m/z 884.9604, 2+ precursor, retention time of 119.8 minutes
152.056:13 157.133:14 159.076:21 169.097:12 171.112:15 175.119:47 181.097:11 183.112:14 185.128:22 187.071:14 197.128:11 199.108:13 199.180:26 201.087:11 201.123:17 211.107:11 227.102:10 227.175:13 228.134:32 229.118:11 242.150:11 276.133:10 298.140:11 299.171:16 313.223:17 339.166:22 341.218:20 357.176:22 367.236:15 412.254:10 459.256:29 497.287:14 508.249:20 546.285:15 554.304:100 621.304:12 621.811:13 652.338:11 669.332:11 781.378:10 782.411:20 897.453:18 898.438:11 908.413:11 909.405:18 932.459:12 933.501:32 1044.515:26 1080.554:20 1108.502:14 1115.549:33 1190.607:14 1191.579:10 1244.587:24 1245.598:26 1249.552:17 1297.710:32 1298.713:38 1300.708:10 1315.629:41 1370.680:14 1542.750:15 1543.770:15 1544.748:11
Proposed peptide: LLGGLAEAFDLDGPPQR
Certainty: 99%
Modifications: none; Calculated monoisotopic mass: 1767.9155 Da; Bonds covered: 12 of 16; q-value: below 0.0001; Measured neutral mass: 1767.906 Da; Order taken from the database: P14-Q16
Annotation:
152.056 13 ?
157.133 14 ?
159.076 21 ?
169.097 12 ?
171.112 15 ?
175.119 47 y1
181.097 11 ?
183.112 14 ?
185.128 22 ?
187.071 14 ?
197.128 11 ?
199.108 13 ?
199.180 26 a2
201.087 11 ?
201.123 17 ?
211.107 11 ?
227.102 10 ?
227.175 13 b2
228.134 32 int. LGG
229.118 11 ?
242.150 11 int. GLA
276.133 10 ?
298.140 11 ?
299.171 16 int. GGLA
313.223 17 a4
339.166 22 ?
341.218 20 b4
357.176 22 ?
367.236 15 ?
412.254 10 ?
459.256 29 ?
497.287 14 y4
508.249 20 ?
546.285 15 ?
554.304 100 y5
621.304 12 ?
621.811 13 ?
652.338 11 ?
669.332 11 y6
781.378 10 ?
782.411 20 y7
897.453 18 y8
898.438 11 ?
908.413 11 ?
909.405 18 ?
932.459 12 ?
933.501 32 ?
1044.515 26 y9
1080.554 20 ?
1108.502 14 ?
1115.549 33 y10
1190.607 14 ?
1191.579 10 ?
1244.587 24 y11
1245.598 26 y11+i
1249.552 17 ?
1297.710 32 ?
1298.713 38 ?
1300.708 10 ?
1315.629 41 y12
1370.680 14 ?
1542.750 15 y15
1543.770 15 ?
1544.748 11 ?

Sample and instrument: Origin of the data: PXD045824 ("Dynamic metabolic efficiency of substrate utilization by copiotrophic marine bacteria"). Species in the dataset: Alteromonas macleodii and Ruegeria pomeroyi DSS-3. Experimental condition: strain: DSS-3; material: cells; medium: glucose + acetate. Protease: trypsin. Note that the instrument was Orbitrap Fusion.